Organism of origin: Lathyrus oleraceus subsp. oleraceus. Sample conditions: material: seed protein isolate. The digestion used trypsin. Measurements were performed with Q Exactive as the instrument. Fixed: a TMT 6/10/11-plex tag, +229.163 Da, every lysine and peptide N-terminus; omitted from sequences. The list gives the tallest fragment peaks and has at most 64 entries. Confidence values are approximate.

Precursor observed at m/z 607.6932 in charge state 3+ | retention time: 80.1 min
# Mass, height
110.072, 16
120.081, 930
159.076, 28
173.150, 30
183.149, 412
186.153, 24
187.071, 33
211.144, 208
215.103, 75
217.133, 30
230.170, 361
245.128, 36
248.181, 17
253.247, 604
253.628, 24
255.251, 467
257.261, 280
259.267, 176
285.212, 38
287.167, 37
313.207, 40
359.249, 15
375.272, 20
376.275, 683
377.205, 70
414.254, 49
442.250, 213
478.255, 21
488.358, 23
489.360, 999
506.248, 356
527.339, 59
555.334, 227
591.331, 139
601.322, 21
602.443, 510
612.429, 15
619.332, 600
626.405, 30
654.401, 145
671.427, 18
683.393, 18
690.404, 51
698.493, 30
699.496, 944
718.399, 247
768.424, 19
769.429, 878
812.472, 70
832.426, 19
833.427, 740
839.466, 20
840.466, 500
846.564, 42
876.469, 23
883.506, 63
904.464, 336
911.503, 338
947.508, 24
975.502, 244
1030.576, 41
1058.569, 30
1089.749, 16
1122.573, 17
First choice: M(+15.99)ELVDAAFPLLK
Estimated confidence: 99%
Other possibilities: none found
Chemical formula: C79[13C]8H143N15[15N]2O22S | Monoisotopic mass: 1820.0523 Da | Precursor error: +3.0 ppm | Cleavages seen: 11 of 11 | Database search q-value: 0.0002 | Residues the ladder does not order: none
Assigned peaks: y1 at 376.28, y2 at 489.36, y3 at 602.44, y4 at 699.50, y5 at 846.56, b1 at 377.21, b2 at 506.25, b3 at 619.33, b4 at 718.40, b5 at 833.43, b6 at 904.46, b7 at 975.50, b8 at 1122.57, y1-NH3 at 359.25, b2-CH4SO at 442.25, b3-CH4SO at 555.33, b3-H2O at 601.32, b4-CH4SO at 654.40, b5-CH4SO at 769.43, b6-CH4SO at 840.47, b7-CH4SO at 911.50, b8-CH4SO at 1058.57, a2 at 478.26, a3 at 591.33, a4 at 690.40, a6 at 876.47, a7 at 947.51, int DA-CO at 159.08, int PL-CO at 183.15, int DA at 187.07, int PL at 211.14, int VD at 215.10, int FP-CO at 217.13, int FP at 245.13, imm F at 120.08, cleaved tag at 230.17